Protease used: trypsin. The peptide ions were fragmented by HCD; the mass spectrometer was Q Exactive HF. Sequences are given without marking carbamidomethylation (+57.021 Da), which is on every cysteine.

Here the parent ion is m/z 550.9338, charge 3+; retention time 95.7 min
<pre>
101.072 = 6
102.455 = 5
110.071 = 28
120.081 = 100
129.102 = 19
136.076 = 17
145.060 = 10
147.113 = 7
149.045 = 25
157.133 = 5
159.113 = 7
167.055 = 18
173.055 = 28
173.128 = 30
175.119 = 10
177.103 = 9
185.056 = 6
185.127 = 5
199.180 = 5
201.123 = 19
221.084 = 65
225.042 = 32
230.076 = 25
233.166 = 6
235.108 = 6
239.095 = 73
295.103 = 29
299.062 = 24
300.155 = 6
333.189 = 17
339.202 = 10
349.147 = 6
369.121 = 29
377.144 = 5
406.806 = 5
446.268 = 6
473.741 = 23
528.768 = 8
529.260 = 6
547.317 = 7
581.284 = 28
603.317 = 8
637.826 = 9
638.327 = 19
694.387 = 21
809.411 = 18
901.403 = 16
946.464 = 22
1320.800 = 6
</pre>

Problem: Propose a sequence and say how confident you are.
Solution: DGGFISQHDFTIASR
Posterior probability: 99%
Not ruled out: none

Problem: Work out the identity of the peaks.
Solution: 175.12 is y(1) | 333.19 is y(3) | 446.27 is y(4) | 547.32 is y(5) | 694.39 is y(6) | 809.41 is y(7) | 946.46 is y(8) | 473.74 is y(8)²⁺ | 581.28 is y(10)²⁺ | 637.83 is y(11)²⁺ | 173.06 is b(2) | 230.08 is b(3) | 377.14 is b(4) | 528.77 is y(9)-H2O²⁺ | 529.26 is y(9)-NH3²⁺ | 145.06 is a(2) | 349.15 is a(4) | 157.13 is int(IA-CO) | 173.13 is int(IS-CO) | 185.13 is int(IA) | 201.12 is int(IS) | 101.07 is Q immonium | 110.07 is H immonium | 120.08 is F immonium

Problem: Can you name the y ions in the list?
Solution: y1, y3, y4, y5, y6, y7, y8, y10 and y11.

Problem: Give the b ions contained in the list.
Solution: b2, b3 and b4.

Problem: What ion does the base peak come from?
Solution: m/z 120.081, ion F immonium, the immonium ion of phenylalanine.

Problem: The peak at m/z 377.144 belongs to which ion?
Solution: The ion at m/z 377.144 is b(4), corresponding to the first 4 residues (DGGF), charge 1+.